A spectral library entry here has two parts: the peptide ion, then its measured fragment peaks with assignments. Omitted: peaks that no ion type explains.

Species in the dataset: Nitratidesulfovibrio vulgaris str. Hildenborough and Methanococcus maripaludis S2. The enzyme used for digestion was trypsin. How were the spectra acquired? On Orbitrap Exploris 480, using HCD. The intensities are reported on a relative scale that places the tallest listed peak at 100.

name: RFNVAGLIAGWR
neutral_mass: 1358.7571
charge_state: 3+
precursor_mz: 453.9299
mz_values: [112.087, 120.081, 143.118, 157.133, 158.093, 159.092, 171.113, 175.120, 185.130, 216.113, 242.151, 244.109, 294.667, 301.674, 315.146, 323.178, 344.173, 361.199, 401.194, 418.222, 472.232, 489.257, 517.290, 585.319, 588.327, 602.343, 617.356, 628.318, 645.349, 715.426, 730.439, 758.434, 772.449, 871.515]
intensity_values: [1, 1, 3, 3, 2, 5, 1, 10, 2, 1, 1, 4, 6, 3, 1, 3, 4, 4, 5, 64, 5, 100, 29, 1, 8, 47, 6, 2, 84, 4, 28, 67, 25, 6]
ion: ["immonium R-17", "immonium F", "internal VA-28", "internal IA-28", "y1-17", "immonium W", "internal VA", "y1", "internal IA", "internal GW-28", "internal AGL", "internal GW", "b5^2", "y5^2", "internal AGW", "b6^2", "y2-17", "y2", "b3-17", "b3", "y4-17", "y4", "b4", "y5-17", "b5", "y5", "a6", "b6-17", "b6", "y6", "a7", "b7", "y7", "b8"]
Reliability: confident, 99%

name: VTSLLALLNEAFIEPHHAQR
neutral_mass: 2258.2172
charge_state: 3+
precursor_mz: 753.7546
mz_values: [110.072, 120.081, 157.135, 173.129, 175.120, 183.113, 185.129, 201.124, 228.136, 244.095, 270.147, 284.162, 288.156, 298.214, 302.174, 314.209, 315.131, 373.198, 374.215, 383.232, 385.247, 401.242, 415.259, 428.218, 462.203, 511.276, 514.325, 567.350, 585.366, 603.313, 648.337, 667.839, 724.859, 745.389, 781.401, 837.943, 873.464, 874.439, 921.487, 930.004, 987.518, 1030.058, 1030.567, 1134.585, 1205.627, 1334.663, 1448.703]
intensity_values: [7, 16, 7, 39, 17, 12, 13, 35, 7, 10, 35, 12, 9, 12, 10, 10, 11, 7, 17, 21, 10, 11, 11, 7, 6, 21, 6, 7, 8, 11, 6, 7, 36, 100, 43, 31, 63, 69, 6, 34, 39, 15, 24, 35, 25, 11, 14]
ion: ["immonium H", "immonium F", "internal LA-28", "a2", "y1", "b2-18", "internal LA", "b2", "internal LN", "internal NE", "b3-18", "internal TSL-18", "b3", "internal LLA", "internal TSL", "internal SLL", "internal NEA", "y6^2", "y3", "b4-18", "internal SLLA", "b4", "internal TSLL", "internal LNEA", "internal NEAF", "y4", "b5", "b6-18", "b6", "y10^2", "y5", "y11^2", "y12^2", "y6", "y13^2", "y14^2", "y15^2", "y7", "y16-17^2", "y16^2", "y8", "y18^2", "y18^2 13C", "y9", "y10", "y11", "y12"]
Reliability: confident, 99%

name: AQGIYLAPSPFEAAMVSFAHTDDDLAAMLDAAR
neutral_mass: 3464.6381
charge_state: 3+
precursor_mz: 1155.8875
mz_values: [136.076, 175.120, 183.077, 200.104, 249.161, 257.126, 277.156, 299.172, 317.194, 334.177, 342.215, 348.194, 370.210, 405.214, 445.210, 447.264, 505.279, 516.248, 533.274, 545.309, 618.364, 646.358, 676.349, 689.403, 699.387, 717.397, 747.382, 818.424, 931.500, 1046.536, 1096.523, 1161.554, 1276.584, 1283.099, 1326.615, 1366.138, 1375.142, 1410.663, 1467.202, 1514.700, 1548.734, 1585.732, 1819.830]
intensity_values: [10, 4, 4, 18, 4, 31, 6, 5, 13, 15, 20, 4, 15, 8, 13, 7, 8, 9, 10, 4, 8, 9, 4, 8, 5, 12, 6, 4, 12, 8, 5, 8, 5, 18, 7, 9, 100, 35, 12, 11, 12, 6, 9]
ion: ["immonium Y", "y1", "b2-17", "b2", "internal IY-28", "b3", "internal IY", "internal QGI", "y3", "internal GIY", "a4", "internal YLA", "b4", "internal VSFA", "internal PFEA", "internal GIYL", "a5", "b5-17", "b5", "y5", "a6", "b6", "y6", "a7", "b7-18", "b7", "y7", "y8", "y9", "y10", "y21^2", "y11", "y12", "y24^2", "y25^2", "y26-18^2", "y26^2", "y27^2", "y28^2", "y14", "y29^2", "y15", "y17"]
Reliability: confident, 99%

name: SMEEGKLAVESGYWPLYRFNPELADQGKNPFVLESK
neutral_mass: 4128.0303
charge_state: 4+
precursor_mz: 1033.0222
mz_values: [129.103, 136.076, 147.114, 159.092, 186.124, 191.085, 219.081, 234.146, 348.126, 363.189, 476.274, 477.165, 615.338, 623.846, 662.282, 681.360, 775.369, 819.467, 846.407, 933.510, 945.470, 1019.200, 1028.513, 1028.764, 1029.020, 1095.228, 1095.558, 1118.613, 1118.908, 1156.593, 1179.572, 1218.613, 1273.180, 1281.674, 1292.630, 1381.661, 1442.202]
intensity_values: [100, 59, 29, 89, 36, 45, 38, 90, 33, 36, 63, 24, 29, 37, 32, 27, 72, 88, 48, 69, 38, 26, 25, 60, 69, 32, 76, 44, 57, 43, 34, 60, 25, 63, 27, 32, 35]
ion: ["y1-18", "immonium Y", "y1", "immonium W", "internal GK", "a2", "b2", "y2", "b3", "y3", "y4", "b4", "y11-17^2", "y11^2", "b6", "y12^2", "b7", "y7", "b8", "y8", "b9", "y26^3", "prec-18^4", "prec-17^4", "prec-17^4 13C", "y28^3", "y28^3 13C", "y10", "y29^3", "y30^3", "b20^2", "b32^3", "y22-17^2", "y22^2", "b22^2", "b13", "b25^2"]
Reliability: confident, 99%

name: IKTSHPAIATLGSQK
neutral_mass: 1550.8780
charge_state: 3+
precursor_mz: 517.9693
mz_values: [101.071, 110.072, 129.102, 130.087, 141.103, 147.113, 169.098, 225.099, 242.187, 257.161, 258.145, 275.171, 282.182, 308.136, 326.146, 353.218, 359.206, 362.205, 368.212, 419.226, 424.753, 454.243, 460.275, 480.273, 493.289, 501.791, 510.797, 511.960, 532.310, 539.331, 549.319, 552.812, 561.819, 567.328, 605.335, 633.358, 646.854, 655.859, 686.389, 704.395, 710.898, 719.906, 735.417, 817.480, 888.516, 967.557, 968.558, 985.570]
intensity_values: [4, 13, 100, 5, 5, 11, 10, 4, 14, 3, 5, 3, 4, 11, 19, 3, 3, 5, 13, 18, 3, 12, 3, 4, 15, 3, 3, 4, 14, 5, 5, 5, 11, 18, 3, 19, 6, 36, 4, 29, 6, 35, 7, 23, 11, 3, 3, 48]
ion: ["immonium Q", "immonium H", "y1-18", "y1-17", "internal PA-28", "y1", "internal PA", "internal SH", "b2", "y2-18", "y2-17", "y2", "internal PAI", "internal TSH-18", "internal TSH", "internal PAIA", "b7-18^2", "y3", "b7^2", "y4", "b8^2", "internal KTSH", "b9^2", "y14^3", "y10^2", "b10-18^2", "b10^2", "prec-18^3", "y5", "a5", "b5-18", "y11-18^2", "y11^2", "b5", "y12^2", "y6", "y13-18^2", "y13^2", "y7-18", "y7", "y14-18^2", "y14^2", "b7", "y8", "y9", "y10-18", "y10-18 13C", "y10"]
Reliability: confident, 99%

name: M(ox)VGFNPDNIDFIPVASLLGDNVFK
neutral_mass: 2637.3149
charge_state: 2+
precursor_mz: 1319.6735
mz_values: [219.117, 247.112, 294.182, 304.133, 319.142, 327.131, 423.208, 440.217, 451.203, 501.246, 507.295, 548.220, 555.244, 565.246, 622.321, 679.344, 702.312, 777.325, 792.429, 874.343, 891.370, 905.520, 940.452, 987.429, 992.548, 1004.454, 1037.554, 1063.583, 1102.462, 1241.694, 1242.681, 1249.532, 1259.705, 1266.555, 1362.620, 1372.789, 1379.637, 1519.854, 1634.891, 1747.976, 2074.102]
intensity_values: [12, 17, 6, 11, 3, 6, 8, 5, 8, 6, 9, 4, 8, 21, 5, 21, 7, 3, 12, 4, 4, 6, 4, 7, 12, 8, 3, 14, 3, 3, 5, 3, 100, 4, 4, 12, 6, 7, 14, 3, 4]
ion: ["a2", "b2", "y2", "b3", "internal GFN", "internal NPD", "a4", "internal PDNI", "b4", "b5-64", "y4", "b5-17", "internal PDNID", "b5", "y5", "y6", "internal PDNIDF", "b7", "y7", "b8-17", "b8", "y8", "b9-64", "b9-17", "y9", "b9", "y19^2", "y10", "b10-17", "y12-18", "y12-17", "b11-17", "y12", "b11", "b12-17", "y13", "b12", "y14", "y15", "y16", "y19"]
Reliability: confident, 99%